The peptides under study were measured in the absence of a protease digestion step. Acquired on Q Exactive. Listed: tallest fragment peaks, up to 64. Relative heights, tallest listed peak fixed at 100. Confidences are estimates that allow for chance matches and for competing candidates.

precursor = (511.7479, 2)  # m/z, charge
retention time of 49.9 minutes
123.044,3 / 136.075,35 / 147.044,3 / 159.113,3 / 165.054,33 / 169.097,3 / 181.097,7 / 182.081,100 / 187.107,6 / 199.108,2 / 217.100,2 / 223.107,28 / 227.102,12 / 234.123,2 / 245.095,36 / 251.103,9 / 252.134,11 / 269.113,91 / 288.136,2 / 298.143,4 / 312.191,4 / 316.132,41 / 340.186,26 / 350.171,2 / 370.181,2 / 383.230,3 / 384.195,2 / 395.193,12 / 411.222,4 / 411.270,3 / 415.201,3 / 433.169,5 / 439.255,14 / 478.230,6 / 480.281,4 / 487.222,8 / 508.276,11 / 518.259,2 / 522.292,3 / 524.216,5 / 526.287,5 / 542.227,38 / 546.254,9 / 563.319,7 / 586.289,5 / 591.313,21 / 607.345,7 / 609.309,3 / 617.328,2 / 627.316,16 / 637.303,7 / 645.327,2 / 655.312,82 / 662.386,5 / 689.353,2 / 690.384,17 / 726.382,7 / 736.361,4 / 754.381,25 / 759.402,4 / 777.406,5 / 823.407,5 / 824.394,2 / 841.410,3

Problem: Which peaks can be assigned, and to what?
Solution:
- y1 +Y, 182.081
- y2 +S, 269.113
- b2 +M(ox)P, 245.095
- b3 +A, 316.132
- b5 +PE, 542.227
- b6 +I, 655.312
- b7 +V, 754.381
- b8 +S, 841.410
- y2-H2O, 251.103
- y3-H2O, 350.171
- y6-H2O, 689.353
- b2-CH4SO, 181.097
- b3-CH4SO, 252.134
- b5-CH4SO, 478.230
- b5-H2O, 524.216
- b6-CH4SO, 591.313
- b6-H2O, 637.303
- b7-CH4SO, 690.384
- b8-H2O, 823.407
- a2, 217.100
- a3, 288.136
- a6, 627.316
- a7, 726.382
- int VS-CO, 159.113
- int PA, 169.097
- int VS, 187.107
- int PE-CO, 199.108
- int PE, 227.102
- int PEI, 340.186
- int PAPE, 395.193
- int APEI, 411.222
- int PEIV, 439.255
- int PAPEI, 508.276
- int PEIVS, 526.287
- int PAPEIV, 607.345
- imm. Y, 136.075

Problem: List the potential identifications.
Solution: M(ox)PAPEIVSY
P(correct): 99%

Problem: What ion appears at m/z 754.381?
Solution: m/z: 754.381 | Ion: b7 | Description: the first 7 residues (MPAPEIV), charge 1+

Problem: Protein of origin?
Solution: Zinc finger and BTB domain-containing protein 43 (ZBTB43, O43298), residues 95 to 103.

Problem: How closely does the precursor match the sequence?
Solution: Theoretical m/z 511.7468; mass error +2.2 ppm.